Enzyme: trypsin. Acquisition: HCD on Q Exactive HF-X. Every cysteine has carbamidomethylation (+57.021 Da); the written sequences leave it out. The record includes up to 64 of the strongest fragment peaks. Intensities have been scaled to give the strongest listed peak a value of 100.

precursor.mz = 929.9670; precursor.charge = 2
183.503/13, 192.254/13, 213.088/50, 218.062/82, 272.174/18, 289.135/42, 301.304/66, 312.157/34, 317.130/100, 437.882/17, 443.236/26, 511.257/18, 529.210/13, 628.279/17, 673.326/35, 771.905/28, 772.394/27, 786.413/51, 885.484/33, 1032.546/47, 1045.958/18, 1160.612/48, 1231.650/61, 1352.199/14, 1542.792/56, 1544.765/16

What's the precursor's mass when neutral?
1857.919 Da, the result of (m/z minus 1.00728) times 2.

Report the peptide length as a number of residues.
Number of residues: 17.

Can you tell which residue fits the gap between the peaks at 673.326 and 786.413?
Here the gap is 113.087, a match for leucine or isoleucine (L/I) with its residue mass of 113.084.

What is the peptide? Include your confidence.
1) CGVPDVAQFVLTEGNPR - 99%

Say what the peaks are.
272.174 -> y2, 443.236 -> y4, 673.326 -> y6, 786.413 -> y7, 885.484 -> y8, 1032.546 -> y9, 1160.612 -> y10, 1231.650 -> y11, 1542.792 -> y14, 771.905 -> y14²⁺, 218.062 -> b2, 317.130 -> b3, 529.210 -> b5, 628.279 -> b6, 289.135 -> a3, 213.088 -> PD internal, 312.157 -> VPD internal, 511.257 -> PDVAQ internal

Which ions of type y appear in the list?
y2, y4, y6, y7, y8, y9, y10, y11 and y14.